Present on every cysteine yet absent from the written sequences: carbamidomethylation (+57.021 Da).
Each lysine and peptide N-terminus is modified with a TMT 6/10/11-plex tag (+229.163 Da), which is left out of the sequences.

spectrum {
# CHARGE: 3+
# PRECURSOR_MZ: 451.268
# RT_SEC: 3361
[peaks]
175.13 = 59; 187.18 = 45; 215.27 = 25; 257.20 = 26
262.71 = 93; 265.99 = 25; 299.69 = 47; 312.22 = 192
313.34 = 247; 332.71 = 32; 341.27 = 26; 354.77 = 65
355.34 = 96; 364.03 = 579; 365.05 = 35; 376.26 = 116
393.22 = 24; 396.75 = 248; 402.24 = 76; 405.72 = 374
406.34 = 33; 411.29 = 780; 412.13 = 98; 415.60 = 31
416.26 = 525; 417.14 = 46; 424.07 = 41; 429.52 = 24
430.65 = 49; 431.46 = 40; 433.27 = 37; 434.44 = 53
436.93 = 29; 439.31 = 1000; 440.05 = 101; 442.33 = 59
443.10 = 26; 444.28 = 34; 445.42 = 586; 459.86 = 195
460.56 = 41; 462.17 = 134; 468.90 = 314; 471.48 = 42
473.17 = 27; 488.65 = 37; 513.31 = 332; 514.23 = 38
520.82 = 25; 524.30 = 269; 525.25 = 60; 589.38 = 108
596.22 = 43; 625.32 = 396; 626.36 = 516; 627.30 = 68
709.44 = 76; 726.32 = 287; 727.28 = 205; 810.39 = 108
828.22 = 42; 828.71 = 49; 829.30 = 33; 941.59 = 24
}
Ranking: {"ADPLTTIVHR": "secure"}
Modified residues: only the fixed ones
Elemental formula: C57[13C]4H103N16[15N]O17
Observed mass: 1350.782 Da
Peaks accounted for:
m/z 175.13: y1
m/z 262.71: y4 2+
m/z 312.22: y2
m/z 313.34: y5 2+
m/z 355.34: b5-H2O 2+ or y6-NH3 2+
m/z 364.03: y6 2+ or b5 2+
m/z 393.22: y3-H2O
m/z 405.72: b6-H2O 2+
m/z 411.29: y3
m/z 412.13: y3 13C
m/z 416.26: b2
m/z 417.14: b2 13C
m/z 445.42: precursor-H2O 3+
m/z 459.86: y8-H2O 2+
m/z 462.17: b7-H2O 2+
m/z 468.90: y8 2+
m/z 513.31: b3
m/z 514.23: b3 13C
m/z 520.82: b8 2+
m/z 524.30: y4
m/z 525.25: y4 13C
m/z 589.38: b9 2+
m/z 625.32: y5
m/z 626.36: b4
m/z 627.30: b4 13C
m/z 726.32: y6
m/z 810.39: b6-H2O
m/z 941.59: b7

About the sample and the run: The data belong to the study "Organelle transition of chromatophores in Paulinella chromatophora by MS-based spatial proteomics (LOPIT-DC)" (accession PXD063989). The biological source of the sample is Paulinella chromatophora. Digestion was done with trypsin. Instrument = Orbitrap Fusion Lumos; fragmentation = CID. Expect fragment mass errors of up to 0.5 m/z.